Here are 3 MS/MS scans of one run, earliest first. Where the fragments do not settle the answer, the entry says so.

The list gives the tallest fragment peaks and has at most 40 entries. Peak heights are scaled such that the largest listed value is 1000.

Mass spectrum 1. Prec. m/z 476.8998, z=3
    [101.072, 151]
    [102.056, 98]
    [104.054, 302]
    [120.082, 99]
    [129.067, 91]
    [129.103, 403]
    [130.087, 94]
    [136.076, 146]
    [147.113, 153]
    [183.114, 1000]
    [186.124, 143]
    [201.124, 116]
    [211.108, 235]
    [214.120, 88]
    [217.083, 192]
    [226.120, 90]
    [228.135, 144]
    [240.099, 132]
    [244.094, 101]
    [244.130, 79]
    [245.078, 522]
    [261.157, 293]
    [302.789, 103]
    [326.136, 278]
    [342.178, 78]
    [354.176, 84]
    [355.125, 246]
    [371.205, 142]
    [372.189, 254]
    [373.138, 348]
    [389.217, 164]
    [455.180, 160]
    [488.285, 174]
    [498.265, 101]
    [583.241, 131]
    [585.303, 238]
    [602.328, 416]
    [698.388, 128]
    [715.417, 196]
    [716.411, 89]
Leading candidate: [-18.0106]-EVDEQMLNVQNK
Posterior probability: 0.75
Alternatives: another sequence or form, probability 0.25
Fragment matches: 101.072 (imm Q) | 102.056 (imm E) | 104.054 (imm M) | 129.103 (y1-H2O+) | 130.087 (y1-NH3+) | 147.113 (y1+) | 183.114 (a2+) | 186.124 (NV-CO internal) | 211.108 (b2+) | 214.120 (NV internal) | 217.083 (DE-CO internal) | 228.135 (LN internal) | 244.130 (y2-NH3+) | 245.078 (DE internal) | 261.157 (y2+) | 326.136 (b3+) | 342.178 (NVQ internal) | 355.125 (DEQ-H2O internal) | 371.205 (y3-H2O+) | 372.189 (y3-NH3+) | 373.138 (DEQ internal) | 389.217 (y3+) | 455.180 (b4+) | 488.285 (y4+) | 583.241 (b5+) | 585.303 (y5-NH3+) | 602.328 (y5+) | 698.388 (y6-NH3+) | 715.417 (y6+)

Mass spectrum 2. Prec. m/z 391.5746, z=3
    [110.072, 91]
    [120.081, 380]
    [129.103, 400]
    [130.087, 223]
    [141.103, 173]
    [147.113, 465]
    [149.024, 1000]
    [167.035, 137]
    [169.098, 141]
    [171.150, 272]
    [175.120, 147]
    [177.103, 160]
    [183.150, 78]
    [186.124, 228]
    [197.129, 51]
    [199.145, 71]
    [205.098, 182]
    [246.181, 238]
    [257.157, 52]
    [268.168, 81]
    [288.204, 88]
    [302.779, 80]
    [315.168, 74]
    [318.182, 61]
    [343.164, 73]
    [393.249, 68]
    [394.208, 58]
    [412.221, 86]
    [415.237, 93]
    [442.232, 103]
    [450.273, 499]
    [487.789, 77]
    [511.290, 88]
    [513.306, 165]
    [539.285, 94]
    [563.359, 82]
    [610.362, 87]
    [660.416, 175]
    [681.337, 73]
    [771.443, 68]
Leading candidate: VVK[+57.0215]EPLGFVK
Posterior probability: 0.70
Alternatives: another sequence or form, probability 0.30
Fragment matches: 120.081 (imm F) | 129.103 (y1-H2O+) | 130.087 (y1-NH3+) | 147.113 (y1+) | 171.150 (a2+) | 177.103 (GF-CO internal) | 197.129 (y3++) | 199.145 (b2+) | 205.098 (GF internal) | 246.181 (y2+) | 257.157 (b4++) | 268.168 (PLG internal) | 315.168 (K[+57.0215]E internal) | 318.182 (LGF internal) | 393.249 (y3+) | 394.208 (K[+57.0215]EP-H2O internal) | 412.221 (K[+57.0215]EP internal) | 415.237 (PLGF internal) | 450.273 (y4+) | 487.789 (y8++) | 511.290 (VK[+57.0215]EP internal) | 513.306 (b4+) | 563.359 (y5+) | 610.362 (b5+) | 660.416 (y6+) | 771.443 (y7-H2O+)

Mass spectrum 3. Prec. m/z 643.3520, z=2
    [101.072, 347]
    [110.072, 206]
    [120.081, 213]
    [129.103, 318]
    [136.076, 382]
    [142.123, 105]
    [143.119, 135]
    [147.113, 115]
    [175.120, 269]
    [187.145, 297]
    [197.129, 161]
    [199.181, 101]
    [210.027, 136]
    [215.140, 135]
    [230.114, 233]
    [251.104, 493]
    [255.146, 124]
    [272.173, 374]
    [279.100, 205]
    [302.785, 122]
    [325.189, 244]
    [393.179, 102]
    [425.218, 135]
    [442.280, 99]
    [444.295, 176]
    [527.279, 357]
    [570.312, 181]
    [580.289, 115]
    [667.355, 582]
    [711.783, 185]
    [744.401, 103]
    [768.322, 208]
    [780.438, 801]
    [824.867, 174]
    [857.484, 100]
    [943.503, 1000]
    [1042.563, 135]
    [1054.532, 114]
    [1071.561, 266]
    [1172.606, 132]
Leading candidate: ITQYLD[-18.0106]AGGIPR
Posterior probability: 0.85
Alternatives: another sequence or form, probability 0.15
Fragment matches: 101.072 (imm Q) | 136.076 (imm Y) | 175.120 (y1+) | 187.145 (a2+) | 197.129 (b2-H2O+) | 215.140 (b2+) | 230.114 (TQ internal) | 255.146 (y2-NH3+) | 272.173 (y2+) | 325.189 (b3-H2O+) | 393.179 (TQY internal) | 442.280 (y4+) | 527.279 (y10-H2O++) | 667.355 (y7+) | 780.438 (y8+) | 943.503 (y9+) | 1054.532 (y10-NH3+) | 1071.561 (y10+) | 1172.606 (y11+)

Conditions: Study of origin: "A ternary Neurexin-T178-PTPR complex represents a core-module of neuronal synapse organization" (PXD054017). Species listed for the study: Mus musculus and Rattus norvegicus. The proteins were cleaved with trypsin. The data were collected using HCD fragmentation.